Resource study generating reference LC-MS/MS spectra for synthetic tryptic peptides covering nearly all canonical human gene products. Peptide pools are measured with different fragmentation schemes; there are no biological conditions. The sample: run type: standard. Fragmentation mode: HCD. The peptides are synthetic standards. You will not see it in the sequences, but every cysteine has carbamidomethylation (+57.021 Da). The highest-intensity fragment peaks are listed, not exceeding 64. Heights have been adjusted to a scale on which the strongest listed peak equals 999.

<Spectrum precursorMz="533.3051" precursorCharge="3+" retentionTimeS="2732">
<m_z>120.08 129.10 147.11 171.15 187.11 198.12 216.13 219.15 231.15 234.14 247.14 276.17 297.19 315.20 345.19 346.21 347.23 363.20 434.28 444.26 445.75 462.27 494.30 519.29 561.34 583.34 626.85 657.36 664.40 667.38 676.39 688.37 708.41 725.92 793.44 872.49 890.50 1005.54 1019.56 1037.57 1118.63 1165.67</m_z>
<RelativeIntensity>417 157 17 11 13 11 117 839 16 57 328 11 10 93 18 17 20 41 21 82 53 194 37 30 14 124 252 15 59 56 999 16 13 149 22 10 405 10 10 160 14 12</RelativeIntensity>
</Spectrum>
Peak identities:
ion	m/z
y(1)	147.11
y(2)	234.14
y(3)	347.23
y(4)	494.30
y(6)	664.40
y(7)	793.44
y(8)	890.50
y(8)^2	445.75
y(9)	1037.57
y(9)^2	519.29
y(10)	1165.67
y(10)^2	583.34
y(11)^2	626.85
y(12)^2	676.39
y(13)^2	725.92
b(2)	247.14
b(3)	346.21
b(5)	561.34
b(6)	708.41
y(1)-18	129.10
y(2)-18	216.13
y(8)-18	872.49
y(9)-18	1019.56
y(12)-18^2	667.38
a(2)	219.15
internal VS	187.11
internal KF	276.17
internal VSK-18	297.19
internal VSK	315.20
internal SKF-18	345.19
internal SKF	363.20
internal VSKF	462.27
internal PEGLFI	657.36
imm(F)	120.08
Peptide: FVVSKFPEGLFISK
How sure: 99%
Theoretical neutral mass: 1596.8916 Da
Precursor error: +1.2 ppm
Measured neutral mass: 1596.893 Da
Order not shown by the fragments: G9-L10